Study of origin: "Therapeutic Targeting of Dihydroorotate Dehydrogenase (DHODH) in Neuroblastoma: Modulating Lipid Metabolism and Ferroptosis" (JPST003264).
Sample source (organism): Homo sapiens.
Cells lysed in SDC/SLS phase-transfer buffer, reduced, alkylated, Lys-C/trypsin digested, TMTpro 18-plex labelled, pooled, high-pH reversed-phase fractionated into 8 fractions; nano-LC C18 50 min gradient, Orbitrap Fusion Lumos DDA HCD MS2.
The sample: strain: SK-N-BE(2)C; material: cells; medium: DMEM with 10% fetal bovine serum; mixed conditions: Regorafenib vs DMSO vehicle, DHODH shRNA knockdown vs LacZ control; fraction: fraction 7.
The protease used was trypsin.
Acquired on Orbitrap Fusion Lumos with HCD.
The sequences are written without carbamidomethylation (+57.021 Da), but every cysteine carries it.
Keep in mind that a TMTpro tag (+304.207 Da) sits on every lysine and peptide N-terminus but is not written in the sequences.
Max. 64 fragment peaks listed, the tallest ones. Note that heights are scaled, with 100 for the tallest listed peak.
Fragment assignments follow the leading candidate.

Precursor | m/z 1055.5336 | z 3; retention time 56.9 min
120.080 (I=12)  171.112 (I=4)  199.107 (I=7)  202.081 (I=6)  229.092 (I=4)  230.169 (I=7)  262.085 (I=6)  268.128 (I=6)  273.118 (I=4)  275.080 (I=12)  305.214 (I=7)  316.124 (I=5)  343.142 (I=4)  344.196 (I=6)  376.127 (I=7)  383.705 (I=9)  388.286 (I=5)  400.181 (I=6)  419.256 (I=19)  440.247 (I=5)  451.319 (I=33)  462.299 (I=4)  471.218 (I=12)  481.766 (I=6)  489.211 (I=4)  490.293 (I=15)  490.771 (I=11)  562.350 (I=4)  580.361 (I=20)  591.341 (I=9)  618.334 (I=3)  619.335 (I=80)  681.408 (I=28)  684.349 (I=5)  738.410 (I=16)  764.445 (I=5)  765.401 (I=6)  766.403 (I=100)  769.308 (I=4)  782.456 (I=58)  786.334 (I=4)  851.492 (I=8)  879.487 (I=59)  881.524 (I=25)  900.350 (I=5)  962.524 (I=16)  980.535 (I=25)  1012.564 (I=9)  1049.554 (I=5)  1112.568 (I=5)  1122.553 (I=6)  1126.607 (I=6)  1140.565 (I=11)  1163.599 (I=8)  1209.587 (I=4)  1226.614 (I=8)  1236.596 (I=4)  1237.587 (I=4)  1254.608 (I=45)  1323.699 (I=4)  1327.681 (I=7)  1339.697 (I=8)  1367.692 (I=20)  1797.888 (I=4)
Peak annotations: 120.08 [immonium F]; 171.11 [int PT-CO]; 199.11 [int PT]; 202.08 [int SN]; 229.09 [int NN]; 262.09 [int TC]; 273.12 [int SNA]; 275.08 [int CN]; 305.21 [whole tag]; 316.12 [int SNN]; 376.13 [int TCN]; 400.18 [int PTSN]; 419.26 [b1]; 451.32 [y1]; 462.30 [a2]; 471.22 [int PTSNA]; 489.21 [int LTCN]; 490.29 [b2]; 562.35 [y2-H2O]; 580.36 [y2]; 591.34 [a3]; 619.34 [b3]; 681.41 [y3]; 738.41 [a4]; 764.45 [y4-H2O]; 766.40 [b4]; 782.46 [y4]; 851.49 [a5]; 879.49 [b5]; 881.52 [y5]; 962.52 [b6-H2O]; 980.54 [b6]; 1012.56 [y6]; 1112.57 [a7]; 1122.55 [b7-H2O]; 1126.61 [y7]; 1140.57 [b7]; 1226.61 [a8]; 1236.60 [b8-H2O]; 1237.59 [b8-NH3]; 1254.61 [b8]; 1327.68 [y9]; 1339.70 [a9]; 1367.69 [b9]; 1797.89 [y14]
Rank 1: NAEFLTCNIPTSNASNNMVTTEK - very high
PTMs: only the fixed ones; Mass error: +0.5 ppm; Share of listed intensity explained: 88%